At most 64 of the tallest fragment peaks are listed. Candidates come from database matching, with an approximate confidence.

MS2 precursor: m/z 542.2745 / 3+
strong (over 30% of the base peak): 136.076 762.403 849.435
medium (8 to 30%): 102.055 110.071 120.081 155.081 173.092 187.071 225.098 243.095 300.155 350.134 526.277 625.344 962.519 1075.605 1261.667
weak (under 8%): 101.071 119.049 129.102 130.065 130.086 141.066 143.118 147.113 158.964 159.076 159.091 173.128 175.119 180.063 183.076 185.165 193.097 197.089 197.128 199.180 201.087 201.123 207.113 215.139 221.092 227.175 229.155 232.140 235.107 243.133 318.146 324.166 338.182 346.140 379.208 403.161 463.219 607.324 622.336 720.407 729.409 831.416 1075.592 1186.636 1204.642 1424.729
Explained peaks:
175.119,y1 +R
232.140,y2 +G
379.208,y3 +F
526.277,y4 +F
625.344,y5 +V
762.403,y6 +H
849.435,y7 +S
962.519,y8 +I
1075.605,y9 +L
1204.642,y10 +E
1261.667,y11 +G
1424.729,y12 +Y
201.087,b2 +EA
1186.636,y10-H2O
622.336,y11-H2O++
183.076,b2-H2O
346.140,b3-H2O
403.161,b4-H2O
102.055,a1
173.092,a2
159.076,int(GE-CO)
173.128,int(IS-CO)
187.071,int(GE)
193.097,int(YG-CO)
199.180,int(LI-CO)
201.123,int(IS)
207.113,int(AY-CO)
215.139,int(EL-CO)
221.092,int(YG)
225.098,int(SH)
227.175,int(LI)
235.107,int(AY)
243.133,int(EL)
300.155,int(GEL)
324.166,int(SHV)
338.182,int(ISH)
350.134,int(YGE)
463.219,int(YGEL)
110.071,H immonium
120.081,F immonium
136.076,Y immonium
Leading candidate: EAYGELISHVFFGR (0.99)
Modified residues: none; Elemental formula: C76H109N19O21; Calculated mass: 1623.8045 Da; Matched intensity: 85%; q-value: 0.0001; Source protein: GDH/6PGL endoplasmic bifunctional protein (h6pd, E7FGT2); Location: 460-473; Species: Danio rerio

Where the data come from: Organism(s): Danio rerio. Sample conditions: material: larval heads. Digestion: trypsin. These spectra were measured on Q Exactive. Fragment peaks have been charge-reduced to 1+ wherever their charge could be determined.